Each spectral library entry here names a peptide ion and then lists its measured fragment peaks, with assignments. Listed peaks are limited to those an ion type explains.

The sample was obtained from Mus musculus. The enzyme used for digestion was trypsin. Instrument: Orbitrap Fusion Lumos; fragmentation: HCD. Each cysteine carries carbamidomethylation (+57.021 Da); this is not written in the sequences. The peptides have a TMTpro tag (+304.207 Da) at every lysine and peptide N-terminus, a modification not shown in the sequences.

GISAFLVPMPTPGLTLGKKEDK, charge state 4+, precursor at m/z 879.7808
120.081	39	imm F
171.113	6	internal-GL
197.129	3	internal-VP
199.108	5	internal-PT
201.106	15	internal-PM-CO
229.101	12	internal-PM
268.165	3	internal-PGL
305.215	10	cleaved tag
362.236	5	b1
427.200	3	internal-PMPT
447.325	3	a2
451.320	24	y1
475.320	8	b2
544.341	4	b3-H2O
562.352	11	b3
566.349	3	y2
605.394	4	a4
615.380	4	b4-H2O
633.391	65	b4
695.390	3	y3
700.107	19	y11+++
700.442	30	y11+++ iso1
752.465	10	a5
766.141	8	y13+++
766.476	18	y13+++ iso1
780.458	100	b5
809.011	5	y6++
865.552	8	y7++
893.543	63	b6
916.079	5	y8++
964.615	3	a7
992.613	28	b7
1049.657	25	y11++
1127.693	3	y4
1148.707	16	y13++
1149.208	31	y13++ iso1
1214.232	3	y14++
1214.733	4	y14++ iso1
1262.751	5	y15++
1617.027	3	y6
How sure: 99%

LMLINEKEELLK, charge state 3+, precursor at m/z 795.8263
305.214	42	cleaved tag
390.304	18	a1
418.299	43	b1
451.320	100	y1
549.340	33	b2
564.407	33	y2
662.426	25	b3
677.488	14	y3
775.507	24	b4
806.539	11	y4
854.995	34	b9++
911.535	16	b10++
919.066	14	y10++
How sure: 99%